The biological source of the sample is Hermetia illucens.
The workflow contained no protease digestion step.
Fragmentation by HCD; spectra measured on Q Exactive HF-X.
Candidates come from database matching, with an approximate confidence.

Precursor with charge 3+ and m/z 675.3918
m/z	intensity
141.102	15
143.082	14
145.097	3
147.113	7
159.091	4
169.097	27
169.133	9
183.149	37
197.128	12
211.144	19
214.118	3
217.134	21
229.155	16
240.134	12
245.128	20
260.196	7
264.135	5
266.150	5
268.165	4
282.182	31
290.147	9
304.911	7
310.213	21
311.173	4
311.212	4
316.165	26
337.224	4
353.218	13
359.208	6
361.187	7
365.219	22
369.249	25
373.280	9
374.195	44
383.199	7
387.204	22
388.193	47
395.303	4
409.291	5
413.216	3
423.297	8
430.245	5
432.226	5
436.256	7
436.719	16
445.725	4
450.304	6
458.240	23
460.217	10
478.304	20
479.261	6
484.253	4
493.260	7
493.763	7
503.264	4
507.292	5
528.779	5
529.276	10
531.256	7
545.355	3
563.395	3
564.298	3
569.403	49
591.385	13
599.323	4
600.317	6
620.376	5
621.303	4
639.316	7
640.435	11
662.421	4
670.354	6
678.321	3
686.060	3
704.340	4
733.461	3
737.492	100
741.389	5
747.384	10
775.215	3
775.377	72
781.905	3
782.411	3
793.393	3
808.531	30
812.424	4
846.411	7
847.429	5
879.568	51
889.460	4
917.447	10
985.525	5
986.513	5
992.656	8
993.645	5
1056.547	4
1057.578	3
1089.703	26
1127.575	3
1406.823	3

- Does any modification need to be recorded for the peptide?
  No, none.

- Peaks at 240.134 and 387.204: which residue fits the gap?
  The peaks are 147.070 apart, matching phenylalanine (F) with residue mass 147.068.

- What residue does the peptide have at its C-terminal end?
  Residue: lysine (K).

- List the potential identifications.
  AAPFAAAYTAPIAAPAPVLLK
Estimated confidence: secure, 99%
Runners-up: none

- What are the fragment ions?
  143.08 -> b2, 147.11 -> y1, 214.12 -> int AAA, 240.13 -> b3, 260.20 -> y2, 266.15 -> int PAP, 268.17 -> int APV, 282.18 -> int API, 290.15 -> int FAA, 310.21 -> int PVL, 311.17 -> int AAPA, 316.17 -> int APF, 353.22 -> int APIA, 359.21 -> a4, 361.19 -> int FAAA, 365.22 -> int PAPV, 369.25 -> y7^2, 373.28 -> y3, 387.20 -> b4, 423.30 -> int PVLL, 430.25 -> a5, 458.24 -> b5, 478.30 -> int PAPVL, 529.28 -> b6, 545.36 -> y11^2, 569.40 -> y5, 591.39 -> int PAPVLL, 600.32 -> b7, 621.30 -> int PFAAAY, 640.44 -> y6, 737.49 -> y7, 808.53 -> y8, 846.41 -> b9-18, 879.57 -> y9, 917.45 -> b10-18, 992.66 -> y10, 1089.70 -> y11, 1127.58 -> b12-18